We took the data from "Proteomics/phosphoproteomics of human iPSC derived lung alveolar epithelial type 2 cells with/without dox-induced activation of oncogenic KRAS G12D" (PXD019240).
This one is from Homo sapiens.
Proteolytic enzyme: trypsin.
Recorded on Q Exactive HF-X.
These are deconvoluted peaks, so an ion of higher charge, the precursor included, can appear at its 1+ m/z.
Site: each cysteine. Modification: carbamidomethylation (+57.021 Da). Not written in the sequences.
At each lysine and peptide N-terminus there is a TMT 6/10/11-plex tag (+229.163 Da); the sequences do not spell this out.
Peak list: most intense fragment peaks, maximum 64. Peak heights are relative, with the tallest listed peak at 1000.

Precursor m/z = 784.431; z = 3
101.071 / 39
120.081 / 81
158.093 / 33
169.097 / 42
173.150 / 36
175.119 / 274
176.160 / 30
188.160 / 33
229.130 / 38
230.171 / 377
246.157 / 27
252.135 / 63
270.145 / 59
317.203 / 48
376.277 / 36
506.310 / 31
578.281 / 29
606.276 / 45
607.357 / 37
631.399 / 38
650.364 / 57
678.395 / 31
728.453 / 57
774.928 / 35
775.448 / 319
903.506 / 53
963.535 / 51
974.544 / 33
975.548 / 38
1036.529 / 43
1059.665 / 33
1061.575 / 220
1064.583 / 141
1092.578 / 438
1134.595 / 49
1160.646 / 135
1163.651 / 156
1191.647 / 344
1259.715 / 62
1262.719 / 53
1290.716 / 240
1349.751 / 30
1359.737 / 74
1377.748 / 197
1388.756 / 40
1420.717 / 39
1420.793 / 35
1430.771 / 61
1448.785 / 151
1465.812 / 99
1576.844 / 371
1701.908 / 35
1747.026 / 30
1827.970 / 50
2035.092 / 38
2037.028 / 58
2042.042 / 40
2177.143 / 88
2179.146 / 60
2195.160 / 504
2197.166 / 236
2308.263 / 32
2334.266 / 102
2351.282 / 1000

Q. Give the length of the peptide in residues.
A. 17 amino acid residues.

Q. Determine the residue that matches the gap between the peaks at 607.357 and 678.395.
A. Subtraction gives 71.038, which matches the residue mass of alanine (A) (71.037).

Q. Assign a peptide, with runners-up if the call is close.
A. SCEKEVVSAQPATFLAR 0.99

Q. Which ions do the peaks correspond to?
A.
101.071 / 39 [imm Q]
120.081 / 81 [imm F]
158.093 / 33 [y1-NH3]
169.097 / 42 [int. PA]
173.150 / 36 [unknown]
175.119 / 274 [y1]
176.160 / 30 [unknown]
188.160 / 33 [unknown]
229.130 / 38 [y2-NH3]
230.171 / 377 [tag ion]
246.157 / 27 [y2]
252.135 / 63 [int. PAT-H2O]
270.145 / 59 [int. PAT]
317.203 / 48 [b1]
376.277 / 36 [unknown]
506.310 / 31 [y4]
578.281 / 29 [a3]
606.276 / 45 [b3]
607.357 / 37 [y5]
631.399 / 38 [unknown]
650.364 / 57 [unknown]
678.395 / 31 [y6]
728.453 / 57 [unknown]
774.928 / 35 [unknown]
775.448 / 319 [y7]
903.506 / 53 [y8]
963.535 / 51 [b4]
974.544 / 33 [y9]
975.548 / 38 [y9+i]
1036.529 / 43 [unknown]
1059.665 / 33 [unknown]
1061.575 / 220 [y10]
1064.583 / 141 [a5]
1092.578 / 438 [b5]
1134.595 / 49 [unknown]
1160.646 / 135 [y11]
1163.651 / 156 [a6]
1191.647 / 344 [b6]
1259.715 / 62 [y12]
1262.719 / 53 [a7]
1290.716 / 240 [b7]
1349.751 / 30 [a8]
1359.737 / 74 [b8-H2O]
1377.748 / 197 [b8]
1388.756 / 40 [y13]
1420.717 / 39 [unknown]
1420.793 / 35 [a9]
1430.771 / 61 [b9-H2O]
1448.785 / 151 [b9]
1465.812 / 99 [unknown]
1576.844 / 371 [b10]
1701.908 / 35 [unknown]
1747.026 / 30 [unknown]
1827.970 / 50 [b13-H2O]
2035.092 / 38 [y16]
2037.028 / 58 [unknown]
2042.042 / 40 [unknown]
2177.143 / 88 [unknown]
2179.146 / 60 [unknown]
2195.160 / 504 [unknown]
2197.166 / 236 [unknown]
2308.263 / 32 [unknown]
2334.266 / 102 [unknown]
2351.282 / 1000 [parent]

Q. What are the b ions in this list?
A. b1, b3, b4, b5, b6, b7, b8, b9 and b10.

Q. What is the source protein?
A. Progranulin (GRN, P28799), residues 494 to 510.

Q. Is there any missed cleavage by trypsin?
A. No cut occurred after K4, so the count is 1.

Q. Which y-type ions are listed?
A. y1, y2, y4, y5, y6, y7, y8, y9, y10, y11, y12, y13 and y16.